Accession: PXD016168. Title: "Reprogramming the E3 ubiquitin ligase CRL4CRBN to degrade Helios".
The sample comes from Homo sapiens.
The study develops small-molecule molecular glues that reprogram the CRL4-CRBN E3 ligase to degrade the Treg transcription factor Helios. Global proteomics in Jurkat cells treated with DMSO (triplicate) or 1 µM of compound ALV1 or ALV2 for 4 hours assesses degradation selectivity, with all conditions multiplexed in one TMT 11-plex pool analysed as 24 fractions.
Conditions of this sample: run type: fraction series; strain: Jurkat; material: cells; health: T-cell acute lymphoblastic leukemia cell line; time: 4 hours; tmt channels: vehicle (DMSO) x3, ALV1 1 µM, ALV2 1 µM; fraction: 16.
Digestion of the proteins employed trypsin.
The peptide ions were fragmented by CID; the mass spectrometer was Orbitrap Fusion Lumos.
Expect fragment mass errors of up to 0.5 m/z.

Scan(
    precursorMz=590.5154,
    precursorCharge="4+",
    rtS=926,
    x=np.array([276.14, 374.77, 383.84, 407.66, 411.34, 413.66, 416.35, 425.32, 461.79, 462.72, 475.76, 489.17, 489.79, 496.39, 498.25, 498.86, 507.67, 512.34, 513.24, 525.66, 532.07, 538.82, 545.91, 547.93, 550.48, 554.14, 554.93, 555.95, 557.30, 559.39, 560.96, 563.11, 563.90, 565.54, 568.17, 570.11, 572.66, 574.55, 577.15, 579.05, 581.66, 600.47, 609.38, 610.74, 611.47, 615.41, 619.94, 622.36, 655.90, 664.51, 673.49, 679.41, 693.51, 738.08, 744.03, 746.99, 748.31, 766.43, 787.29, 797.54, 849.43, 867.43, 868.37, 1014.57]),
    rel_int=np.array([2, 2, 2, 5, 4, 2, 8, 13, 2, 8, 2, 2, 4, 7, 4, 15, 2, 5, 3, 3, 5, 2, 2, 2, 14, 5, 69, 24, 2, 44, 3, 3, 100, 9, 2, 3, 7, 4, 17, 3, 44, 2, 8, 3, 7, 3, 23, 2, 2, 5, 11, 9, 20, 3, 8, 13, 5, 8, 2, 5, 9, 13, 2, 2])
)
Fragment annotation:
mz,ion
565.54,b3 or y9^2
609.38,y10^2
615.41,b10^2
622.36,b4
673.49,y11^2
679.41,b5
746.99,y12^2
766.43,b6
797.54,y13^2
849.43,b7-18
867.43,b7
868.37,b7+i
1014.57,b8
Plausible peptides:
#1 (+229.16)-YGDGGSTFQSTTGHC(+57.02)VHM(+31.99)R [85%]
Modified residues: a TMT 6/10/11-plex tag on the N-terminus, carbamidomethylation on C15 and dioxidation on M18
Intensity explained: 15%
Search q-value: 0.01
Protein's organism: Homo sapiens
Observed mass: 2358.032 Da
Residues the ladder does not order: Y1-G4, T11-R19